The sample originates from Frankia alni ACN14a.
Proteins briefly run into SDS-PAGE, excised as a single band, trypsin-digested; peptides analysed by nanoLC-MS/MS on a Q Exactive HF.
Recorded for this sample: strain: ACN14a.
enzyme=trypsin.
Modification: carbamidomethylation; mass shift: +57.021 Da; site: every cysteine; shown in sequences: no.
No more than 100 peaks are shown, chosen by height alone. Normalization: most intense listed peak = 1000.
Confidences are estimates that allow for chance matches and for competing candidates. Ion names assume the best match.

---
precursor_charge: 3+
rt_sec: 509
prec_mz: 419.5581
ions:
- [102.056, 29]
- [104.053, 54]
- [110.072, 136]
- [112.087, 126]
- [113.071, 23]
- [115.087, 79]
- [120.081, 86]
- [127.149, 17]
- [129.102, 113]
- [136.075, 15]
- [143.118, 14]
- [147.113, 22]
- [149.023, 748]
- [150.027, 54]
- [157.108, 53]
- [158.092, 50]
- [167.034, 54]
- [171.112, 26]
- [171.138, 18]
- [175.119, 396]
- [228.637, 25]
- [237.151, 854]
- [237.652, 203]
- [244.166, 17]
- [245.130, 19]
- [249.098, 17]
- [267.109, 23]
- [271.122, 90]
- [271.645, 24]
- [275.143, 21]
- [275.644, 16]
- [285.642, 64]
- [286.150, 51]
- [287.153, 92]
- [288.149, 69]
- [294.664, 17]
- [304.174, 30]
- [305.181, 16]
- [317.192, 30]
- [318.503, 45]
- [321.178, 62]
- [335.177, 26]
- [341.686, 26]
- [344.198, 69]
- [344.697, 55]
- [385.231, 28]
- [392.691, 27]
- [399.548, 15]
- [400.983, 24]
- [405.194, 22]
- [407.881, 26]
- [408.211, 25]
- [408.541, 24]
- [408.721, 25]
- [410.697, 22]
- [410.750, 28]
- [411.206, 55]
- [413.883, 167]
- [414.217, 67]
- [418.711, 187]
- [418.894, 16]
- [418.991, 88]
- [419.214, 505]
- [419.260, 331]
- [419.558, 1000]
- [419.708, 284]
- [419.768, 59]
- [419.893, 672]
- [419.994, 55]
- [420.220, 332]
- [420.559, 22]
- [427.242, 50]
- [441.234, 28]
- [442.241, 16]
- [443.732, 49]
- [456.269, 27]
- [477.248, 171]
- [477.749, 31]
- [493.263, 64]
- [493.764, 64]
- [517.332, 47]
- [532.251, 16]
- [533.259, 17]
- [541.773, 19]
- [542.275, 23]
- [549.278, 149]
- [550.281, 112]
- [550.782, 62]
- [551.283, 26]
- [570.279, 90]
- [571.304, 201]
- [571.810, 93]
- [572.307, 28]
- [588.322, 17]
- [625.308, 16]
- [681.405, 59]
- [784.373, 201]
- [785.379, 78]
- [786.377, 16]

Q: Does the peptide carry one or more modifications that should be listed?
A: Negative.

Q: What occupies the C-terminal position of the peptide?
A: R = arginine.

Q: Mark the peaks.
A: 175.119 [y1+ +R], 237.151 [y4++ +AAR], 588.322 [y5+ +D], 294.664 [y5++], 344.198 [y6++ +V], 408.721 [y7++ +E], 477.248 [y8++ +H], 318.503 [y8+++], 304.174 [b2+ +FR], 441.234 [b3+ +H], 570.279 [b4+ +E], 285.642 [b4++], 335.177 [b5++ +V], 784.373 [b6+ +D], 392.691 [b6++], 541.773 [b9++ +AAR], 157.108 [y1-H2O+], 158.092 [y1-NH3+], 385.231 [y3-NH3+], 456.269 [y4-NH3+], 228.637 [y4-NH3++], 286.150 [y5-NH3++], 287.153 [b2-NH3+], 413.883 [p-NH3+++], 419.558 [p+++], 249.098 [HE-H2O internal], 267.109 [HE internal], 102.056 [E immonium], 110.072 [H immonium], 112.087 [R-NH3 immonium], 120.081 [F immonium], 237.652 [y4++ 13C], 344.697 [y6++ 13C], 414.217 [p-NH3+++ 13C], 419.893 [p+++ 13C], 442.241 [b3+ 13C], 477.749 [y8++ 13C], 542.275 [b9++ 13C], 785.379 [b6+ 13C], 786.377 [b6+ 13C2]

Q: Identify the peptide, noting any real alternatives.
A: FRHEVDAARR
Assignment confidence: near certain
Competing matches: none found